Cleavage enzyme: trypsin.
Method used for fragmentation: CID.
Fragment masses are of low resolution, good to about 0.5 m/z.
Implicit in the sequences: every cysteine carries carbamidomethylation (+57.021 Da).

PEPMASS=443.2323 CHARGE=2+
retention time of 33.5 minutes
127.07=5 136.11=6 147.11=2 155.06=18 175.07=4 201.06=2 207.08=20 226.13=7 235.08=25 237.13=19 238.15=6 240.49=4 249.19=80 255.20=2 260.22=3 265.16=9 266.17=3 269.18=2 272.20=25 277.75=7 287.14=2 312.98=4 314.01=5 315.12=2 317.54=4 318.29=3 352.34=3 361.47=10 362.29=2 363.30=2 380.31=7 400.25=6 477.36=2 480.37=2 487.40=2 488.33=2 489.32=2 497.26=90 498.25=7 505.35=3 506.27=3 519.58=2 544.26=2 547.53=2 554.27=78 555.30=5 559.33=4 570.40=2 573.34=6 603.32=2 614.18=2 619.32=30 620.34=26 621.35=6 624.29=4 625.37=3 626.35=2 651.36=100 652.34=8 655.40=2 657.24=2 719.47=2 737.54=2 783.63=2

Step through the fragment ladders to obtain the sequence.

Precursor record: m/z 443.2323 | charge 2+ | neutral mass 884.450 Da.

Here is the y series, read from the C-terminus and starting from water plus a proton (19.018):
y1 175.07: +156.05 = R
y2 272.20: +97.13 = P
y3 400.25: +128.05 = K/Q
y4 497.26: +97.01 = P
y5 554.27: +57.01 = G
y6 651.36: +97.09 = P
Subtract the last y ion from the whole peptide (MH+): 234.10 = a gap that fits A + Y, or F + S, or H + P, or M(+15.99) + S (order open)

So far the sequence reads [234.10]PGP(K/Q)PR, with masses in place of the unread parts.

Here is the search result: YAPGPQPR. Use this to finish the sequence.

234.10 = YA (calculated 234.100)
Calculated mass 884.450 Da; observed 884.450 Da.

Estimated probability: 99%
Labelled peaks:
y6: 651.36
y4: 497.26
y4(2+): 249.19
y5: 554.27
b2: 235.08
y2: 272.20
a2: 207.08
y6 isotope: 652.34
y5(2+): 277.75
y4 isotope: 498.25
y3: 400.25
y5 isotope: 555.30
y1: 175.07